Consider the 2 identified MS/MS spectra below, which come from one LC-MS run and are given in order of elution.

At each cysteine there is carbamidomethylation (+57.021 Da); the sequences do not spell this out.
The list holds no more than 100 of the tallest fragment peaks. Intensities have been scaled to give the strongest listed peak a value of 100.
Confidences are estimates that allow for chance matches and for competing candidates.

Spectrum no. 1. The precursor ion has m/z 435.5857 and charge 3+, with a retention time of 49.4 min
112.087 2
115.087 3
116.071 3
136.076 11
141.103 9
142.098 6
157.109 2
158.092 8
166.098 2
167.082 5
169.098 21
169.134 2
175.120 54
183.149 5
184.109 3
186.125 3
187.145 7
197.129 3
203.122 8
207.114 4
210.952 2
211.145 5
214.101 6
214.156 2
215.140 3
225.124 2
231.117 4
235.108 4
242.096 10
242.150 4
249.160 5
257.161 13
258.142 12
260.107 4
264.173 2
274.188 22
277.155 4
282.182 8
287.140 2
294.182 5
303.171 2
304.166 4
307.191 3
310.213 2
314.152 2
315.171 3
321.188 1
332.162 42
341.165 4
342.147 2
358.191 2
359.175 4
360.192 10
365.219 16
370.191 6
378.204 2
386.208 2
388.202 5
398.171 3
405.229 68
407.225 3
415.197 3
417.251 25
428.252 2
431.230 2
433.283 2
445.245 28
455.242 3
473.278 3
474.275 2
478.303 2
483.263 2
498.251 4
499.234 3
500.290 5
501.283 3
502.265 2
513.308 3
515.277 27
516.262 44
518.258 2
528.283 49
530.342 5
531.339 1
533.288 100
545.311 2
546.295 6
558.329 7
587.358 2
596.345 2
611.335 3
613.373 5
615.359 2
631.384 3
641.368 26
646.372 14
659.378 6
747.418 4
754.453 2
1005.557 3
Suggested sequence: LPAYLTIQMVR
Certainty: high, 99%
Fragment matches:
112.087	immonium R-NH3
136.076	immonium Y
141.103	internal PA-CO
157.109	y1-H2O
158.092	y1-NH3
169.098	internal PA
175.120	y1
183.149	a2
187.145	internal LT-CO
197.129	internal LT-H2O
203.122	internal MV-CO
207.114	internal AY-CO
211.145	b2
214.156	internal IQ-CO
215.140	internal LT
231.117	internal MV
235.108	internal AY
242.150	internal IQ
249.160	internal YL-CO
257.161	y2-NH3
260.107	internal QM
264.173	b3-H2O
274.188	y2
277.155	internal YL
282.182	b3
332.162	internal PAY
359.175	internal QMV
360.192	internal YLT-H2O
378.204	internal YLT
388.202	y3-NH3
405.229	y3
417.251	a4
445.245	b4
515.277	y4-H2O
516.262	y4-NH3
533.288	y4
546.295	internal PAYLT
558.329	b5
631.384	a6
641.368	b6-H2O
646.372	y5
659.378	b6
747.418	y6
754.453	b7-H2O
1005.557	y8-H2O

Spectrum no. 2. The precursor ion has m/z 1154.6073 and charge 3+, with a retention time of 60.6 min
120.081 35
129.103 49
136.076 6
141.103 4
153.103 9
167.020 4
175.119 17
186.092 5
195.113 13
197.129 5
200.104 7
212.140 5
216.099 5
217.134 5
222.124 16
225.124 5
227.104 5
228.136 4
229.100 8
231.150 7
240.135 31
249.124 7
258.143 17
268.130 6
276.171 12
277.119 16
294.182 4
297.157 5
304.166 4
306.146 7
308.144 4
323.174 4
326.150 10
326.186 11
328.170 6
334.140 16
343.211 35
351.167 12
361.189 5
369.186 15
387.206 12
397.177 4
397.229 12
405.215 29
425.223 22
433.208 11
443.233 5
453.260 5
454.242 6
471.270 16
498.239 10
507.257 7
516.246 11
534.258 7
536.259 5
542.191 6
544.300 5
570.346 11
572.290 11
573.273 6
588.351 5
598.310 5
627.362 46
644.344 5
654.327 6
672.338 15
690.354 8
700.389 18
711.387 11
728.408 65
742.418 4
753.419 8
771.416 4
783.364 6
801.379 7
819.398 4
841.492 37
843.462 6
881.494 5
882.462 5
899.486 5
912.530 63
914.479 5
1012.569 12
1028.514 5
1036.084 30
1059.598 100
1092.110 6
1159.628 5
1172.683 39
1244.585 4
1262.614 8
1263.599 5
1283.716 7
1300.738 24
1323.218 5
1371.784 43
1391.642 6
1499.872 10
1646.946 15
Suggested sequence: EKFEGVELNTDEPPMVFKAQLFALTGVQPAR
Certainty: fairly high, 90%
Fragment matches:
120.081	immonium F
175.119	y1
195.113	internal PP
200.104	internal AQ
216.099	internal NT
227.104	internal EP
228.136	internal LN
229.100	internal PM
240.135	b2-H2O
249.124	internal FE-CO
258.143	b2
276.171	internal KF
277.119	internal FE
297.157	internal QPA
326.186	y3-NH3
328.170	internal PMV
334.140	internal FEG
343.211	y3
387.206	b3-H2O
405.215	b3
425.223	internal PPMV
433.208	internal FEGV
453.260	y4-H2O
454.242	y4-NH3
471.270	y4
516.246	b4-H2O
534.258	b4
570.346	y5
572.290	internal PPMVF
573.273	b5-H2O
627.362	y6
672.338	b6-H2O
690.354	b6
700.389	internal PPMVFK
711.387	y7-NH3
728.408	y7
801.379	b7-H2O
819.398	b7
841.492	y8
912.530	y9
1028.514	b9-H2O
1036.084	y19++
1059.598	y10
1172.683	y11
1244.585	b11-H2O
1283.716	y12-NH3
1300.738	y12
1371.784	y13
1391.642	b12
1499.872	y14
1646.946	y15

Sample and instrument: The material is from Homo sapiens. enzyme=trypsin. Which fragmentation method? HCD.